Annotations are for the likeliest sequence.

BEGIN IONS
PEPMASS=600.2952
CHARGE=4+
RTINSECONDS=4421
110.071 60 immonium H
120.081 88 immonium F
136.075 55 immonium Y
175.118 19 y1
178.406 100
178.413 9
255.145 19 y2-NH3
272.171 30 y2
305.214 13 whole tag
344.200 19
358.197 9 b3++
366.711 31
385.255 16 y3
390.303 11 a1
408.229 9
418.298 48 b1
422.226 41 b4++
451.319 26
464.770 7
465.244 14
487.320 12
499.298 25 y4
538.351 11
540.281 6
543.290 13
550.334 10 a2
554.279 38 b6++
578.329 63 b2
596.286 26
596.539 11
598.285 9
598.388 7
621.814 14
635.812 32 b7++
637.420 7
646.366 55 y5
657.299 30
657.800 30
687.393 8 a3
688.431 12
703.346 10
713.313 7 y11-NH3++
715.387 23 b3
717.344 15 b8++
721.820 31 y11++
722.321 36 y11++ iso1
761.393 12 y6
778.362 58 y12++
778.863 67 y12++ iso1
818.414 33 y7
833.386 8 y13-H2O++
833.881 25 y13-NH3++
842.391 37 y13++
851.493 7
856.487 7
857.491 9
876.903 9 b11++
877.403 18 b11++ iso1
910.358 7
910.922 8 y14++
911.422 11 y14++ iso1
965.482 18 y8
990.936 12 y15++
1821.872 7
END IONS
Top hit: (tmtpro)-IC(cam)HQIEYYFGDFNLPR with a sodium ion in place of a proton (+21.982 Da); the site is not settled
P(correct): 90%
From protein: Lupus La protein (SSB, P05455); Position in protein: 17-32

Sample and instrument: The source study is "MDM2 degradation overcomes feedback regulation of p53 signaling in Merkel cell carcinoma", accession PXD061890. The sample analysed here came from Homo sapiens. Digested with trypsin. Instrument used: Orbitrap Fusion Lumos. Fragmentation used: HCD.